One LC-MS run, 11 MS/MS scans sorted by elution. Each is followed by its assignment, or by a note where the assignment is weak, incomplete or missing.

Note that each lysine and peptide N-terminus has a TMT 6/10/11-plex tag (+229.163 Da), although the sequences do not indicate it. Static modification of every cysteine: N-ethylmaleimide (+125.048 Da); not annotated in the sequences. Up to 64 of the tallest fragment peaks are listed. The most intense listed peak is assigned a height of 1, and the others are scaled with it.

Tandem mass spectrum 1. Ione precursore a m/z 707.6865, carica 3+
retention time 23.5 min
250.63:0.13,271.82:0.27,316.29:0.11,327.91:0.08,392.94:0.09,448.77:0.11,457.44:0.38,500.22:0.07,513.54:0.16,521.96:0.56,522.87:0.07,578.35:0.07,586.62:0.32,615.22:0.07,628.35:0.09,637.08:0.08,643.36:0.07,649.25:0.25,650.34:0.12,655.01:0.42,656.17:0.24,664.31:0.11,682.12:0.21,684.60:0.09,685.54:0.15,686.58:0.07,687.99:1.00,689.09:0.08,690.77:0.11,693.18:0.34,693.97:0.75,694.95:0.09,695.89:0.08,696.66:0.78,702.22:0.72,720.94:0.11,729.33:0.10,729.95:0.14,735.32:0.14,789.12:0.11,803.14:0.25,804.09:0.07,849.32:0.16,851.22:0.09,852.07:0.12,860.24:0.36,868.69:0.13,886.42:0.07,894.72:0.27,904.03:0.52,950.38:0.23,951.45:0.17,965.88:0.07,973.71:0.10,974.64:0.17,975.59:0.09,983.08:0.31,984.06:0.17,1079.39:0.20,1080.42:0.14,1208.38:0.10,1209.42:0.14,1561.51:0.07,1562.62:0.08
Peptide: RRELEEETNAFNCR
Posterior probability: 99%
Modifications: only the fixed ones
Fragment assignments: 271.82 = b2^2; 392.94 = b4^2; 457.44 = b5^2; 500.22 = y3-NH3; 521.96 = b6^2; 586.62 = b7^2; 637.08 = b8^2; 643.36 = a3; 664.31 = y4; 693.97 = b9^2; 729.33 = b10^2; 735.32 = y5; 803.14 = b11^2; 849.32 = y6; 860.24 = b12^2; 868.69 = y13^2; 950.38 = y7; 951.45 = y7 iso1; 1079.39 = y8; 1080.42 = y8 iso1; 1208.38 = y9; 1561.51 = y12-H2O; 1562.62 = y12-NH3

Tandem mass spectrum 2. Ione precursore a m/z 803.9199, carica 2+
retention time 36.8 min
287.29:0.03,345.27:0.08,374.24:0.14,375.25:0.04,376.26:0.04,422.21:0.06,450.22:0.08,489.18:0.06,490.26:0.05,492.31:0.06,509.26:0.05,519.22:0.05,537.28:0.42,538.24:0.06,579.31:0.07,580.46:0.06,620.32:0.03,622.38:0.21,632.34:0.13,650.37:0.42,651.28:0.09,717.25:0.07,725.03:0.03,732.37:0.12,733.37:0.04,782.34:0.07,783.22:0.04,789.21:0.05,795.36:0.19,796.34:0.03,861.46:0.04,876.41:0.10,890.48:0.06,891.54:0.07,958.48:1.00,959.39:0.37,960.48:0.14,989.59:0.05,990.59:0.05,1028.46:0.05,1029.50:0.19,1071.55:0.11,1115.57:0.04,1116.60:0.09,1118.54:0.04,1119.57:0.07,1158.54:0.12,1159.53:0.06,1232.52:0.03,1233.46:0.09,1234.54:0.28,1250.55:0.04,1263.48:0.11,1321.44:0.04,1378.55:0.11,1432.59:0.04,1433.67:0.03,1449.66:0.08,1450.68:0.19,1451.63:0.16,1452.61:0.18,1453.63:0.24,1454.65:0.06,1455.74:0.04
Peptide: DFSPTIVEDQAR
Posterior probability: 90%
Modifications: only the fixed ones
Fragment assignments: 345.27 = b1; 374.24 = y3; 375.25 = y3 iso1; 489.18 = y4; 492.31 = b2; 579.31 = b3; 717.25 = y6; 890.48 = b6; 989.59 = b7; 1028.46 = y9; 1115.57 = y10; 1118.54 = b8; 1233.46 = b9; 1432.59 = b11; 1433.67 = b11 iso1

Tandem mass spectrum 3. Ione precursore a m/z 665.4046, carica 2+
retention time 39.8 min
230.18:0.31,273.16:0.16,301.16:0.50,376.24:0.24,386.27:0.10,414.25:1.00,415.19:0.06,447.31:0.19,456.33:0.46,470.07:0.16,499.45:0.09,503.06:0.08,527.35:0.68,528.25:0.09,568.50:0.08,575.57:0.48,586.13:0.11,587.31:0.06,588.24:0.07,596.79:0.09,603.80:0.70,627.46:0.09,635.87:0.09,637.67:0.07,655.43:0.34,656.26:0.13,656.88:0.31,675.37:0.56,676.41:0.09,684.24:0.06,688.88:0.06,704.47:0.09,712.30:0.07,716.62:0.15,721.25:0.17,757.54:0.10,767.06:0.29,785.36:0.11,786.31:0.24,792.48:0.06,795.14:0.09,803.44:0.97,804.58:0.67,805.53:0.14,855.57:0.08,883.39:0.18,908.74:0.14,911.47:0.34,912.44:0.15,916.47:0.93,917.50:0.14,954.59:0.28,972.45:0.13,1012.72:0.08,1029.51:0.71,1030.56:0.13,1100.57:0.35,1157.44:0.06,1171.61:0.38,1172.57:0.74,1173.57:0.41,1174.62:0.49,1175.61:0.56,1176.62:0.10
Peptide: ALIQCAK
Posterior probability: 99%
Modifications: only the fixed ones
Fragment assignments: 273.16 = a1; 301.16 = b1; 376.24 = y1; 386.27 = a2; 414.25 = b2; 415.19 = b2 iso1; 447.31 = y2; 499.45 = a3; 527.35 = b3; 528.25 = b3 iso1; 627.46 = a4; 655.43 = b4; 656.26 = b4 iso1; 675.37 = y3; 676.41 = y3 iso1; 785.36 = y4-H2O; 803.44 = y4; 855.57 = a5; 883.39 = b5; 916.47 = y5; 917.50 = y5 iso1; 954.59 = b6; 1029.51 = y6; 1030.56 = y6 iso1

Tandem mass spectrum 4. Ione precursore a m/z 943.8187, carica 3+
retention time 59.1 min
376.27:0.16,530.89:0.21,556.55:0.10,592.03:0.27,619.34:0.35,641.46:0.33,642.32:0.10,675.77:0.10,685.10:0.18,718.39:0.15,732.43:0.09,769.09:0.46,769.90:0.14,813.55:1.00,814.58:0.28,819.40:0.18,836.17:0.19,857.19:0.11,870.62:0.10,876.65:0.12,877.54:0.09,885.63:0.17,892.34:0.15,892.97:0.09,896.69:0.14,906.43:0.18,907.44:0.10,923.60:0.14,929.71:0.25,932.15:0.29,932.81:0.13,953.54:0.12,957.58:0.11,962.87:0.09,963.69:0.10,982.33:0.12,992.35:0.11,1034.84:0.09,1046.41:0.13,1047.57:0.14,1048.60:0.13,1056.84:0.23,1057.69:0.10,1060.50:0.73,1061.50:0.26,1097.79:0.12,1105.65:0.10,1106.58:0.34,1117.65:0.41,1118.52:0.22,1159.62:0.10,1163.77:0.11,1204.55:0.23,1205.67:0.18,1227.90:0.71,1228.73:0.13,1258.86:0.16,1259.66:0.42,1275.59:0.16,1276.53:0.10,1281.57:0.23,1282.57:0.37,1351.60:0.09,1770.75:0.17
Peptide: DSPPQEVEAVSWASGPGSSENLK
Posterior probability: 99%
Modifications: only the fixed ones
Fragment assignments: 376.27 = y1; 530.89 = y8^2; 641.46 = b10^2; 675.77 = b11-H2O^2; 685.10 = b11^2; 732.43 = y4; 769.09 = b12-H2O^2; 813.55 = b13^2; 819.40 = y5; 857.19 = b14^2; 885.63 = b15^2; 906.43 = y6; 907.44 = y6 iso1; 953.54 = b17-H2O^2; 962.87 = b17^2; 982.33 = b7; 1060.50 = y8; 1061.50 = y8 iso1; 1117.65 = y9; 1118.52 = y9 iso1; 1204.55 = y10; 1205.67 = y10 iso1; 1227.90 = b22^2; 1275.59 = y11; 1276.53 = y11 iso1; 1281.57 = b10; 1351.60 = b11-NH3

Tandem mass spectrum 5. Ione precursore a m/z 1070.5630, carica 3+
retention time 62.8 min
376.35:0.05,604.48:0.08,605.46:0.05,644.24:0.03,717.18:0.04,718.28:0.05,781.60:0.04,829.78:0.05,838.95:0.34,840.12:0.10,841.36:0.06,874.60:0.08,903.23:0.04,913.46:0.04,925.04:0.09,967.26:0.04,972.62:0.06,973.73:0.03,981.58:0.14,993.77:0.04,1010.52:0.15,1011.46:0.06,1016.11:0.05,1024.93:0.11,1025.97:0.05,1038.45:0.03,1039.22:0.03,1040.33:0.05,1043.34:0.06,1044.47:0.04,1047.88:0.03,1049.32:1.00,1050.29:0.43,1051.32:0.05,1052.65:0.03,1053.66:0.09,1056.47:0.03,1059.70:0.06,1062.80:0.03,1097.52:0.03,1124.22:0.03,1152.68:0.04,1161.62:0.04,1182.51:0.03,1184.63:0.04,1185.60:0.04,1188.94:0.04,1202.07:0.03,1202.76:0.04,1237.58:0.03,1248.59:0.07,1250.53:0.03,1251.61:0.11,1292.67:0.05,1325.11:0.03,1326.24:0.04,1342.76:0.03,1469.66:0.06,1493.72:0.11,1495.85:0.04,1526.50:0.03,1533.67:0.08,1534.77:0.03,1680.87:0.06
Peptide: TITSQWKEEDATLSSPAVVM(ox)PTMGR
Posterior probability: 75%
Alternative assignments: TITSQWKEEDATLSSPAVVMPTM(ox)GR 15%
Too few site-determining ions to place the modification firmly.
Fragment assignments, assuming the first: 781.60 = b9^2; 838.95 = b10^2; 874.60 = b11^2; 925.04 = b12^2; 981.58 = b13^2; 1024.93 = b14^2; 1056.47 = y10-H2O; 1152.68 = b17^2; 1161.62 = y11; 1202.07 = b18^2; 1248.59 = y12; 1251.61 = b19^2; 1533.67 = y15; 1534.77 = y15 iso1

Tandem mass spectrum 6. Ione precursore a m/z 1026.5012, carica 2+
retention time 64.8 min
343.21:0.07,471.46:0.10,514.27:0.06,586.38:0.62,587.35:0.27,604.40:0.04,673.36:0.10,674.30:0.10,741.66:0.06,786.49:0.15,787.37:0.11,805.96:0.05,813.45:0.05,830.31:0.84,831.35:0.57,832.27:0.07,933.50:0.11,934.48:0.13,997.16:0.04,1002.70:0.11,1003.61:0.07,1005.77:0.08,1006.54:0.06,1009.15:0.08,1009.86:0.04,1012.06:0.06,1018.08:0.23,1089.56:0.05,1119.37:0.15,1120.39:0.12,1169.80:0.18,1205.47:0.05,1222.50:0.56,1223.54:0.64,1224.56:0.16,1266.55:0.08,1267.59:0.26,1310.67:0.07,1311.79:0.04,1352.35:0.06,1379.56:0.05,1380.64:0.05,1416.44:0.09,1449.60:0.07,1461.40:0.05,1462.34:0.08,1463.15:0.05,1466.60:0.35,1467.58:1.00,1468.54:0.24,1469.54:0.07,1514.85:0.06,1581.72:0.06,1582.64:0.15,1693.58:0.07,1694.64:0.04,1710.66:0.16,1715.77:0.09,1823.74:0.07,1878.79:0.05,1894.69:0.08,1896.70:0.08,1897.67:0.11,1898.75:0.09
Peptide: LQDSLFSSDSGFSNYR
Posterior probability: 90%
Modifications: only the fixed ones
Fragment assignments: 343.21 = b1; 471.46 = b2; 586.38 = b3; 587.35 = b3 iso1; 673.36 = b4; 786.49 = b5; 813.45 = y7-NH3; 830.31 = y7; 831.35 = y7 iso1; 933.50 = b6; 1002.70 = b7-H2O; 1089.56 = b8-H2O; 1119.37 = y10; 1120.39 = y10 iso1; 1205.47 = b9-NH3; 1222.50 = b9; 1266.55 = y11; 1379.56 = y12; 1380.64 = y12 iso1; 1449.60 = y13-NH3; 1466.60 = y13; 1581.72 = y14; 1582.64 = b13-H2O

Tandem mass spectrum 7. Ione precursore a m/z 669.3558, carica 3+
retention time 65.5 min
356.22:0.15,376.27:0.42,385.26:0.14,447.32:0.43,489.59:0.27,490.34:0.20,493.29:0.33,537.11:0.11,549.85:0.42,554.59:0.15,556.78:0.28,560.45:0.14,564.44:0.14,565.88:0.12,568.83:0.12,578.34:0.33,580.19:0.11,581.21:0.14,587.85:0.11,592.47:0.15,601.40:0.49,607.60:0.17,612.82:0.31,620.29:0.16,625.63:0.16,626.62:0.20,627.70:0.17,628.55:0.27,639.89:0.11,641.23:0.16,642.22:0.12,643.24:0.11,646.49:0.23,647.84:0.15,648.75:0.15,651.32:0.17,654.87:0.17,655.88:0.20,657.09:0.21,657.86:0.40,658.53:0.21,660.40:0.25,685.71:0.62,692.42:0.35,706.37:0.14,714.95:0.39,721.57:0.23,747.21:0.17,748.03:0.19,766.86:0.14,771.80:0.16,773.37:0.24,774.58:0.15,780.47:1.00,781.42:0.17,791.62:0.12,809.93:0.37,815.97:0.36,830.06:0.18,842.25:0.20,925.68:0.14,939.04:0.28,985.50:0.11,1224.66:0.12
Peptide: DTVCAGATGAINMAK
Posterior probability: 90%
Modifications: only the fixed ones
Fragment assignments: 376.27 = y1; 447.32 = y2; 556.78 = b9-H2O^2; 565.88 = b9^2; 578.34 = y3; 592.47 = b10-H2O^2; 601.40 = b10^2; 657.86 = b11^2; 692.42 = y4; 714.95 = b12^2; 773.37 = b4; 780.47 = b13^2; 815.97 = b14^2

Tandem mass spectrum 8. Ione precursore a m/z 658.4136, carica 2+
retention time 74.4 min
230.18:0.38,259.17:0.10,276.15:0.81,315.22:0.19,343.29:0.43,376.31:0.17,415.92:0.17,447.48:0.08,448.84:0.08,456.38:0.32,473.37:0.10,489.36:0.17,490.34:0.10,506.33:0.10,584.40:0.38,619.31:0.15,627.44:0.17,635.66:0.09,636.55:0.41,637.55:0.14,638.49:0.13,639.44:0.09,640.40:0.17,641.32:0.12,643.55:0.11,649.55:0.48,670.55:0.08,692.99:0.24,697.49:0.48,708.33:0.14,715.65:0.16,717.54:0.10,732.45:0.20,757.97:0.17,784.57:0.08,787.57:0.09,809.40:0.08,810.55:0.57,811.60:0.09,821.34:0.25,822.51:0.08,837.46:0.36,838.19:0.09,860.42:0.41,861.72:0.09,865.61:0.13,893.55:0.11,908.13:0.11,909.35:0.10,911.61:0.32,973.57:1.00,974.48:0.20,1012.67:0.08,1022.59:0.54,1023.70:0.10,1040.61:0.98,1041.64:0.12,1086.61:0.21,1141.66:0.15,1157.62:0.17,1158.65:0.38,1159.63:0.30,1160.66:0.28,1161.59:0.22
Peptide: IIQLLTETR
Posterior probability: 99%
Modifications: only the fixed ones
Fragment assignments: 259.17 = y2-NH3; 276.15 = y2; 315.22 = a1; 343.29 = b1; 456.38 = b2; 506.33 = y4; 584.40 = b3; 619.31 = y5; 649.55 = prec-H2O^2; 697.49 = b4; 732.45 = y6; 810.55 = b5; 811.60 = b5 iso1; 860.42 = y7; 893.55 = b6-H2O; 911.61 = b6; 973.57 = y8; 974.48 = y8 iso1; 1012.67 = a7; 1040.61 = b7; 1041.64 = b7 iso1; 1141.66 = b8

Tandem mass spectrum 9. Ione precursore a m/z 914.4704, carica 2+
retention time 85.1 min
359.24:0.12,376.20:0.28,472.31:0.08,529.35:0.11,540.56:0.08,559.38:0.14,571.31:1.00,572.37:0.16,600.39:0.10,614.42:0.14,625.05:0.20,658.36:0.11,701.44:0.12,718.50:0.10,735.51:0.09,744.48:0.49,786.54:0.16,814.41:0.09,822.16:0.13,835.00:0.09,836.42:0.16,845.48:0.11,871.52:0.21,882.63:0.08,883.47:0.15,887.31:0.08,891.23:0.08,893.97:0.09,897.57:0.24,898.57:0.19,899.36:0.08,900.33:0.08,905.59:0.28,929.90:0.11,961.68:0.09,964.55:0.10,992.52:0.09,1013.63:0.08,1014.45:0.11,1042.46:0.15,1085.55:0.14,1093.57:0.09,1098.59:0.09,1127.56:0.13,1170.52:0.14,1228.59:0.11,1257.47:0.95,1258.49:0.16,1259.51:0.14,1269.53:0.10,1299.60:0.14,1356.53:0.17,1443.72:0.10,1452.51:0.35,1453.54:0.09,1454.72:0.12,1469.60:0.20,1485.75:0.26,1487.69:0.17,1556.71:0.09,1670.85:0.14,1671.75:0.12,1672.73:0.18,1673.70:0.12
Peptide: ELSVQCAGDWLPR
Posterior probability: 99%
Modifications: only the fixed ones
Fragment assignments: 359.24 = b1; 472.31 = b2; 559.38 = b3; 571.31 = y4; 572.37 = y4 iso1; 658.36 = b4; 735.51 = y12^2; 786.54 = b5; 814.41 = y7; 905.59 = prec-H2O^2; 1014.45 = b6; 1042.46 = y8; 1085.55 = b7; 1170.52 = y9; 1257.47 = b9; 1258.49 = b9 iso1; 1269.53 = y10; 1356.53 = y11; 1443.72 = b10; 1469.60 = y12; 1556.71 = b11

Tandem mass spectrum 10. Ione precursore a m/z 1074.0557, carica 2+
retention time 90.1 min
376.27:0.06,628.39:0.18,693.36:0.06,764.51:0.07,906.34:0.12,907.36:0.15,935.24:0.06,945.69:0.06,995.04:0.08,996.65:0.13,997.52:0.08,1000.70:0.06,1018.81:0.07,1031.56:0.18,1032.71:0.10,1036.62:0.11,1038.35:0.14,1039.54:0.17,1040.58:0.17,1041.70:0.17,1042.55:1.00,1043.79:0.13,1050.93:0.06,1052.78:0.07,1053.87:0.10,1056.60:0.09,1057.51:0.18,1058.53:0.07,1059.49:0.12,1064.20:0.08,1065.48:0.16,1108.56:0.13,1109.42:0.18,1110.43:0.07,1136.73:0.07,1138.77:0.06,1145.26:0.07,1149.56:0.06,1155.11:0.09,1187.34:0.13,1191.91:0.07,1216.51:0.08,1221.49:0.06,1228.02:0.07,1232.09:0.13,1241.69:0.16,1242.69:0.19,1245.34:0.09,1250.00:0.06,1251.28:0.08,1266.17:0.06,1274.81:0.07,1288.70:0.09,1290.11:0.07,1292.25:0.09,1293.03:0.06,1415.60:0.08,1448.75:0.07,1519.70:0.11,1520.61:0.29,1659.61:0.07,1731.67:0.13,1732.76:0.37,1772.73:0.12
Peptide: WPDYDSDFQAGFIK
Posterior probability: 90%
Modifications: only the fixed ones
Fragment assignments: 376.27 = y1; 628.39 = b3; 693.36 = y4; 764.51 = y5; 906.34 = b5; 1039.54 = y7; 1108.56 = b7; 1136.73 = y8-H2O; 1241.69 = y9; 1519.70 = y11; 1731.67 = y13

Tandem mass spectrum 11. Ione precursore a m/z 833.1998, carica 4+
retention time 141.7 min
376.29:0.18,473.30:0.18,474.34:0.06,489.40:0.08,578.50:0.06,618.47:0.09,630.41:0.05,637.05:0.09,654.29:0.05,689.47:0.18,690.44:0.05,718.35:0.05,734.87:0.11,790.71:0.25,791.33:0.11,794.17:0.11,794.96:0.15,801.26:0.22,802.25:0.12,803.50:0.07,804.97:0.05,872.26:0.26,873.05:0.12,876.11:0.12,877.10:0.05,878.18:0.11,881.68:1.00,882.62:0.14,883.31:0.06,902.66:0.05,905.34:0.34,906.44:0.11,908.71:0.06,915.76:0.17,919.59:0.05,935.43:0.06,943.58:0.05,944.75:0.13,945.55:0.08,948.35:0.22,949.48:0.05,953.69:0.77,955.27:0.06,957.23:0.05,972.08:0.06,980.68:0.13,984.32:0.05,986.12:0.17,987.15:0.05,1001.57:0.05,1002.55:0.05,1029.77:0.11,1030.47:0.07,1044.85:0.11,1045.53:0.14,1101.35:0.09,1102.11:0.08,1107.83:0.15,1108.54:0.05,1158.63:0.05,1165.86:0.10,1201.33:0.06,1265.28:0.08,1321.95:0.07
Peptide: SGTDGAIALTGVDEAYPLEEFQHLLPK
Posterior probability: 90%
Modifications: only the fixed ones
Fragment assignments: 376.29 = y1; 473.30 = y2; 474.34 = y2 iso1; 637.05 = b12^2; 718.35 = b6; 790.71 = y11^2; 872.26 = y12^2; 876.11 = b16^2; 902.66 = b8; 1029.77 = y15^2; 1045.53 = b19^2; 1107.83 = y17^2

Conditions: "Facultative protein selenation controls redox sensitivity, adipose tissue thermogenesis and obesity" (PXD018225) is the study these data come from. The specimen is from Mus musculus. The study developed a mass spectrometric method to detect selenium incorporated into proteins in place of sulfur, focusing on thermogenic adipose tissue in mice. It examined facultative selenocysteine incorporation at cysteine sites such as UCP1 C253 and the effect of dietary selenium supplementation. The proteins underwent trypsin digestion. Recorded with CID fragmentation (instrument: LTQ Orbitrap Velos). Low-resolution MS/MS; allow 0.5 m/z on fragment masses.